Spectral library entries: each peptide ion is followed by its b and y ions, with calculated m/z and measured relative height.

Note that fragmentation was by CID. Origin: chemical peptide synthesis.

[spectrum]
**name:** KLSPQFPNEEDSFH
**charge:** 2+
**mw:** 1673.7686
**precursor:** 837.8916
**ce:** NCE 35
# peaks
974.385 100 <y8>
1346.565 56 <y11>
701.398 51 <b6>
1519.706 47 <b13>
1285.606 34 <b11>
1121.453 30 <y9>
673.786 29 <y11^2>
717.302 24 <y12^2>
390.177 15 <y3>
1433.597 13 <y12>
329.218 11 <b3>
1041.536 10 <b9>
1372.638 10 <b12>
505.204 8 <y4>
554.330 8 <b5>
634.247 8 <y5>
1170.579 8 <b10>
763.289 6 <y6>
303.145 4 <y2>
760.357 4 <b13^2>
773.844 4 <y13^2>
798.451 4 <b7>
877.332 4 <y7>
1546.681 3 <y13>
585.793 2 <b10^2>
912.494 2 <b8>
1249.512 2 <y10>
686.823 1 <b12^2>

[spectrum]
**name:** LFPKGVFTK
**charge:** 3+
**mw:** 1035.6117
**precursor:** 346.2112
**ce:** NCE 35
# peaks
388.737 100 <y7^2>
261.160 16 <b2>
462.271 7 <y8^2>
340.211 3 <y6^2>
445.760 3 <b8^2>
247.652 2 <y4^2>
551.319 1 <y5>

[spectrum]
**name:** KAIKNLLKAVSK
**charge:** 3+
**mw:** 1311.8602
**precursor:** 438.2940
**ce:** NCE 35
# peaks
592.890 100 <y11^2>
557.371 66 <y10^2>
532.345 44 <y5>
404.250 26 <y4>
583.885 21 <b11^2>
540.369 18 <b10^2>
500.829 15 <y9^2>
645.429 10 <y6>
147.113 8 <y1>
490.834 8 <b9^2>
234.145 7 <y2>
313.223 7 <b3>
323.218 7 <y6^2>
379.760 7 <y7^2>
455.316 7 <b8^2>
555.361 7 <b5>
781.529 7 <b7>
872.556 7 <y8>
200.139 5 <b2>
391.268 5 <b7^2>
266.676 3 <y5^2>
333.213 3 <y3>
668.445 3 <b6>
758.513 3 <y7>
157.115 2 <b3^2>
334.726 2 <b6^2>

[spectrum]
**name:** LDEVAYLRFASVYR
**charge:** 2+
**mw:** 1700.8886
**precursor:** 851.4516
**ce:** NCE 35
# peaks
672.875 100 <y11^2>
737.396 13 <y12^2>
742.388 9 <y6>
1527.784 8 <b13>
623.341 4 <y10^2>
1364.721 4 <b12>
595.320 3 <y5>
960.515 3 <b8>
338.182 2 <y2>
524.283 2 <y4>
587.822 2 <y9^2>
691.330 2 <b6>
794.910 2 <y13^2>
1178.620 2 <b10>
506.290 1 <y8^2>
764.396 1 <b13^2>
1107.583 1 <b9>
1265.652 1 <b11>